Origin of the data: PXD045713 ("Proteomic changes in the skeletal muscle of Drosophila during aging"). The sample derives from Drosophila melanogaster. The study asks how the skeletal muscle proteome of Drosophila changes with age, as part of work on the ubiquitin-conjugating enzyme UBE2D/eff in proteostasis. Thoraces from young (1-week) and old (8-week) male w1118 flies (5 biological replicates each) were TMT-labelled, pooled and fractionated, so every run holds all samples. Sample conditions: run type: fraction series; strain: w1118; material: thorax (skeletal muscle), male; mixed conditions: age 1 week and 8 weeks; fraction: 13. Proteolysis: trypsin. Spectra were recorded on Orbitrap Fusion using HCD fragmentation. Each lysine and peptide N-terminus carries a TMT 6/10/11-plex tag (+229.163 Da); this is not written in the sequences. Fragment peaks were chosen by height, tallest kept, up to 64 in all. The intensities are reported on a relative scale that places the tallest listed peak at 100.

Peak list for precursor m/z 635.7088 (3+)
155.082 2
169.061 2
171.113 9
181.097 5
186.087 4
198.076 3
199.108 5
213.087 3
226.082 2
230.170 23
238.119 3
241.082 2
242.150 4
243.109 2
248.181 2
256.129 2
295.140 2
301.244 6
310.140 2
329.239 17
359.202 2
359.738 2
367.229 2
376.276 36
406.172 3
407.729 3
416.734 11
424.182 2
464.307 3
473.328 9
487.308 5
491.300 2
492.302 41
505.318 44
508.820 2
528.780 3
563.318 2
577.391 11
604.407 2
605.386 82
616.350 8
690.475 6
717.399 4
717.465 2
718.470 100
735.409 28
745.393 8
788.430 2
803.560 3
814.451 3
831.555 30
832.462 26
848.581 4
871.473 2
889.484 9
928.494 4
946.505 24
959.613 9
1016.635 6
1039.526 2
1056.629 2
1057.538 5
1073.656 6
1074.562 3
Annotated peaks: y1 = 376.28; y2 = 505.32; y4 = 735.41; y5 = 832.46; y5^2+ = 416.73; y6 = 889.48; y7 = 946.51; y8 = 1074.56; b1 = 329.24; b2 = 492.30; b3 = 605.39; b4 = 718.47; b5 = 831.56; b6 = 959.61; b7 = 1016.64; b8 = 1073.66; y2-H2O = 487.31; y3-H2O = 616.35; y4-H2O = 717.40; y4-H2O^2+ = 359.20; y5-H2O = 814.45; y5-H2O^2+ = 407.73; y6-H2O = 871.47; y7-H2O = 928.49; y8-NH3 = 1057.54; y8-H2O^2+ = 528.78; b8-NH3 = 1056.63; a1 = 301.24; a2 = 464.31; a3 = 577.39; a4 = 690.48; a5 = 803.56; int(GP) = 155.08; int(PT-CO) = 171.11; int(PT-H2O) = 181.10; int(QG) = 186.09; int(PT) = 199.11; int(GPT-H2O) = 238.12; int(LQ) = 242.15; int(QGG) = 243.11; int(GPT) = 256.13; tag ion = 230.17
What it could be:
#1 VYILLQGGPTEEK (99%)
Modifications: only the fixed ones | Precursor mass error: +1.1 ppm | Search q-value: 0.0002 | Protein match: Integrin alpha-PS2 (if, P12080) | Residues: 371-383 | Measured neutral mass: 1904.105 Da | Stretches of unproven order: T10-E11